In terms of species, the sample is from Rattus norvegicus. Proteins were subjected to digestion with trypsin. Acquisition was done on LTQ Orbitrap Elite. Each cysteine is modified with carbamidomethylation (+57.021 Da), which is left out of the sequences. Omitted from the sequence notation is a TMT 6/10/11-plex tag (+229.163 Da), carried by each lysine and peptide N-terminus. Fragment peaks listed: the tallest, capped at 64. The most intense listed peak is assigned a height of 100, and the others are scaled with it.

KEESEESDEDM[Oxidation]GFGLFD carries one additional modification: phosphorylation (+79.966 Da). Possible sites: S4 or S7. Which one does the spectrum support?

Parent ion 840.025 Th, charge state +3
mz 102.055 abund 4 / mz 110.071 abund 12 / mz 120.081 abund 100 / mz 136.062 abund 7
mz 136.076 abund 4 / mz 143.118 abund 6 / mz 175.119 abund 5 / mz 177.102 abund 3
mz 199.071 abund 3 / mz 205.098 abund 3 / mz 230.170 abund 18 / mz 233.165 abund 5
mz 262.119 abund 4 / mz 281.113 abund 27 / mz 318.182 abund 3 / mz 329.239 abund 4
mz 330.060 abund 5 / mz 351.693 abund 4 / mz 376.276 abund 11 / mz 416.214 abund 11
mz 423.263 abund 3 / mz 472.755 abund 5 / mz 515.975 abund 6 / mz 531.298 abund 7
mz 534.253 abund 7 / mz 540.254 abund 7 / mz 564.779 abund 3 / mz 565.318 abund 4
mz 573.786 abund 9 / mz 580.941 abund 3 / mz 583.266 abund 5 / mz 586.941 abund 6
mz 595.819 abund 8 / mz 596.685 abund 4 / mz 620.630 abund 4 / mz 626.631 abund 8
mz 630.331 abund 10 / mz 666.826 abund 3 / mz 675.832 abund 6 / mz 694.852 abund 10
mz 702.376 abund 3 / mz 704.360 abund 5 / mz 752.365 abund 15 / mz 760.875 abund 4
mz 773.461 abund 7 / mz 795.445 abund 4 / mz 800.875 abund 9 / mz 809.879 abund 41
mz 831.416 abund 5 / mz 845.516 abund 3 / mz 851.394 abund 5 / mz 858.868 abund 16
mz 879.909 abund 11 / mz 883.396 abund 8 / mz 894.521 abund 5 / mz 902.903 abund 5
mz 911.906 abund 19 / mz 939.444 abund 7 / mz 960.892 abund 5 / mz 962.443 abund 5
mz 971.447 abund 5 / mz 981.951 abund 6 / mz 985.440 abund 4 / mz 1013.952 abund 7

When tested against b(5)^2 at 531.298 and b(6)^2 at 595.819, the placement at S7 holds and the placement at S4 does not. The location is S7: KEESEES[Phospho]DEDM[Oxidation]GFGLFD.

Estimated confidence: 98%
Peak labels:
281.11: y(2)
845.52: b(3)
423.26: b(3)^2
531.30: b(5)^2
595.82: b(6)^2
858.87: b(10)^2
960.89: b(12)^2
630.33: b(7)-H3PO4^2
752.37: b(9)-H3PO4^2
809.88: b(10)-H3PO4^2
883.40: b(11)-H3PO4^2
911.91: b(12)-H3PO4^2
985.44: b(13)-H3PO4^2
1013.95: b(14)-H3PO4^2
177.10: internal-GF-CO
205.10: internal-GF
262.12: internal-GFG
318.18: internal-FGL
102.06: Imm-E
120.08: Imm-F
230.17: whole tag